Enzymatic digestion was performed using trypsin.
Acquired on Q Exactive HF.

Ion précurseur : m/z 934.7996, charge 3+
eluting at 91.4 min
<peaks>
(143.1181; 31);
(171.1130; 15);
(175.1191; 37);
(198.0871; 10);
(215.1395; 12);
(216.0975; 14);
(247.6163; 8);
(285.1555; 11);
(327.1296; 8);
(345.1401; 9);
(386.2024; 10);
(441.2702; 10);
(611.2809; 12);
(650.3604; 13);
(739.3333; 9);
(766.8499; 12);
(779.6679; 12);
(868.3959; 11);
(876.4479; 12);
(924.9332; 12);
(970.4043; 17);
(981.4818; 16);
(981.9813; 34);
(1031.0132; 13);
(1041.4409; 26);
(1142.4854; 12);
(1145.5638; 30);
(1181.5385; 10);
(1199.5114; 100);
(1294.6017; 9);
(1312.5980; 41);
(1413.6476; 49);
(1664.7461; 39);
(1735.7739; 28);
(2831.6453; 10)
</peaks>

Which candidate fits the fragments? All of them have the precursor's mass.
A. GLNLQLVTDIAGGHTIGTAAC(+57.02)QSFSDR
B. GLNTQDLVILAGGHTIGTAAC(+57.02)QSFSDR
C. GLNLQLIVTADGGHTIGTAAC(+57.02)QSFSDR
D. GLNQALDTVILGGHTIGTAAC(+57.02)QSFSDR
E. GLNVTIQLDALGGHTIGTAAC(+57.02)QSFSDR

Answer: B

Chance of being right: 0.99
Peak identities:
* 175.1191 = y1
* 611.2809 = y5
* 739.3333 = y6
* 970.4043 = y8
* 1041.4409 = y9
* 1142.4854 = y10
* 1199.5114 = y11
* 1312.5980 = y12
* 1413.6476 = y13
* 1664.7461 = y16
* 1735.7739 = y17
* 868.3959 = y17++
* 924.9332 = y18++
* 981.4818 = y19++
* 1031.0132 = y20++
* 171.1130 = b2
* 285.1555 = b3
* 386.2024 = b4
* 766.8499 = y14-H2O++
* 143.1181 = a2
* 198.0871 = int NT-H2O
* 215.1395 = int TI
* 216.0975 = int NT
* 327.1296 = int TQD-H2O
* 345.1401 = int TQD
* 441.2702 = int DLVI
* 981.9813 = y19++ M+1